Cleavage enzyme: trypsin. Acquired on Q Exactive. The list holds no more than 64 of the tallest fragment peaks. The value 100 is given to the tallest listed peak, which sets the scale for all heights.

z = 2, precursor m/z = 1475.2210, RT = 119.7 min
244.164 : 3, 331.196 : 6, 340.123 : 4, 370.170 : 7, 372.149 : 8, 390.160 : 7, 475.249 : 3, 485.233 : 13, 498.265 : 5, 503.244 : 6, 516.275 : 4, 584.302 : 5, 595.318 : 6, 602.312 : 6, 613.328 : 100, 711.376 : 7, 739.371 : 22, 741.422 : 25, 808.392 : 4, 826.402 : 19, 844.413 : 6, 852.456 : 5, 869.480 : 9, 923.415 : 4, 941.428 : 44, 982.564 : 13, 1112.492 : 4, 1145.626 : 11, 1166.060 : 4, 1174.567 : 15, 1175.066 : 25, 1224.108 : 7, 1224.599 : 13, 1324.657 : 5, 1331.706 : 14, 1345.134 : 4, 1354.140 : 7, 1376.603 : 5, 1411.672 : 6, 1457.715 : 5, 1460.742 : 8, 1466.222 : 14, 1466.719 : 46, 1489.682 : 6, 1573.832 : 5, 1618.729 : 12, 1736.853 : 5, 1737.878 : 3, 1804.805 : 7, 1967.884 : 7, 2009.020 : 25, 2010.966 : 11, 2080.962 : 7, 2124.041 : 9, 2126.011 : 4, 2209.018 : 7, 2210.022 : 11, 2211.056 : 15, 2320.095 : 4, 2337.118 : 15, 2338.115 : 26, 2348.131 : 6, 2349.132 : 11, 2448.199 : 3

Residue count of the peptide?
Residue count: 26.

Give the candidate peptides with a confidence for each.
SSQSIVHSN(deam)GNTYLEWYLQKPGQSPK
ID confidence: very strong

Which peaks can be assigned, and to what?
- 613.328: y6
- 1466.719: precursor-H2O^2+i
- 941.428: b9
- 2338.115: b20+i
- 741.422: y7
- 1175.066: y20^2+i
- 2009.020: y17
- 739.371: b7
- 826.402: b8
- 1174.567: y20^2
- 2337.118: b20
- 2211.056: y19
- 1466.222: precursor-H2O^2
- 1331.706: y11
- 485.233: b5-H2O
- 982.564: y9
- 1618.729: b15
- 2210.022: b19+i
- 1145.626: y10
- 2349.132: y20+i
- 869.480: y8
- 2124.041: y18
- 1460.742: y12
- 372.149: b4-H2O
- 2209.018: b19
- 390.160: b4
- 370.170: int PGQS
- 1967.884: b17
- 1224.108: y21^2
- 711.376: a7
- 2080.962: b18
- 1804.805: b16
- 1489.682: b14
- 2348.131: y20
- 602.312: b6
- 503.244: b5
- 331.196: y3
- 595.318: y6-H2O
- 498.265: y5-H2O
- 852.456: y8-NH3
- 1573.832: y13
- 1376.603: b13
- 584.302: b6-H2O
- 1166.060: y20-NH3^2
- 1112.492: b11
- 516.275: y5
- 340.123: int HSN(deam)
- 2320.095: b20-NH3
- 923.415: b9-H2O
- 808.392: b8-H2O
- 1345.134: b24-NH3^2
- 475.249: a5
- 244.164: y2

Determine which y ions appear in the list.
y2, y3, y5, y6, y7, y8, y9, y10, y11, y12, y13, y17, y18, y19, y20 and y21.

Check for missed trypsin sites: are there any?
None were missed.